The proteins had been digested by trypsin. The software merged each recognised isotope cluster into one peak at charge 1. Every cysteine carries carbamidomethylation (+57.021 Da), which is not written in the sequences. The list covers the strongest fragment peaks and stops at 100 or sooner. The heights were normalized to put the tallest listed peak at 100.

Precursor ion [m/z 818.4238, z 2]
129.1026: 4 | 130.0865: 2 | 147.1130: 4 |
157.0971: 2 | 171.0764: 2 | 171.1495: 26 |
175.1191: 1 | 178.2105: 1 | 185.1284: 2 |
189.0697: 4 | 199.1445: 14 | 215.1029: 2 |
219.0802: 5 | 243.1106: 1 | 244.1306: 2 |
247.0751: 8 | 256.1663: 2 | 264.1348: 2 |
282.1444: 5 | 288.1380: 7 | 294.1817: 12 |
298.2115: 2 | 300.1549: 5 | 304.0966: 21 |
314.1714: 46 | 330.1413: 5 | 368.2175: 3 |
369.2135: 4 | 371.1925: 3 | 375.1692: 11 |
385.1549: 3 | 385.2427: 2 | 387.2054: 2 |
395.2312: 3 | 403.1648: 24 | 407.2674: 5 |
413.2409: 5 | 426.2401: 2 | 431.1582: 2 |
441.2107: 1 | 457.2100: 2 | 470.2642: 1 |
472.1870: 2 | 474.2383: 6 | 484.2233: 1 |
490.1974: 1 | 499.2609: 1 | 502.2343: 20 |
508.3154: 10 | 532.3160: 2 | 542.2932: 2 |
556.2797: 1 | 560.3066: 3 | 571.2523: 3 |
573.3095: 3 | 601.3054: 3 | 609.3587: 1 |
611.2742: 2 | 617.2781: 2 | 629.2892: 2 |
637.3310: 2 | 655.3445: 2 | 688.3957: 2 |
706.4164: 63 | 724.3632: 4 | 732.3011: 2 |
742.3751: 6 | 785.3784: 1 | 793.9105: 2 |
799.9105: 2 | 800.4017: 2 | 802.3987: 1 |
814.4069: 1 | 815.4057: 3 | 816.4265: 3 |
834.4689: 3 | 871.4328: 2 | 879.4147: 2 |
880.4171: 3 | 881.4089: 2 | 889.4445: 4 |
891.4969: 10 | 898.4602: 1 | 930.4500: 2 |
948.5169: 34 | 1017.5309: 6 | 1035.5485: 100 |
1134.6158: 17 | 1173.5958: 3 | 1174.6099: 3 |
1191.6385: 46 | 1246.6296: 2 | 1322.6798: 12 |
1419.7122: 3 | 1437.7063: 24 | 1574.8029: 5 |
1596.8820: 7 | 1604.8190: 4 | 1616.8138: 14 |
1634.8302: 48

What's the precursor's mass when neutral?
1634.833 Da, from (m/z − 1.00728) × 2.

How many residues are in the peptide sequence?
Number of residues: 16.

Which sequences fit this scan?
VVDMGVSGGQPTTLFK, probability 99%

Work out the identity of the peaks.
147.1130 (y1); 294.1817 (y2); 407.2674 (y3); 508.3154 (y4); 609.3587 (y5); 706.4164 (y6); 834.4689 (y7); 891.4969 (y8); 948.5169 (y9); 1035.5485 (y10); 1134.6158 (y11); 1191.6385 (y12); 1322.6798 (y13); 1437.7063 (y14); 199.1445 (b2); 314.1714 (b3); 502.2343 (b5); 601.3054 (b6); 129.1026 (y1-H2O); 130.0865 (y1-NH3); 1017.5309 (y10-H2O); 1174.6099 (y12-NH3); 484.2233 (b5-H2O); 171.1495 (a2); 474.2383 (a5); 573.3095 (a6); 157.0971 (int(GV)); 189.0697 (int(MG)); 215.1029 (int(VD)); 219.0802 (int(DM-CO)); 243.1106 (int(GGQ)); 244.1306 (int(GVS)); 247.0751 (int(DM)); 282.1444 (int(PTT-H2O)); 288.1380 (int(MGV)); 300.1549 (int(PTT)); 304.0966 (int(DMG)); 330.1413 (int(SGGQ)); 375.1692 (int(MGVS)); 403.1648 (int(VDMG)); 413.2409 (int(PTTL)); 560.3066 (int(PTTLF))

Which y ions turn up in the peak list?
y1, y2, y3, y4, y5, y6, y7, y8, y9, y10, y11, y12, y13 and y14.

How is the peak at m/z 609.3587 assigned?
m/z 609.3587 is identified as y5, representing the last 5 residues (TTLFK), charge 1+.

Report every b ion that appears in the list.
b2, b3, b5 and b6.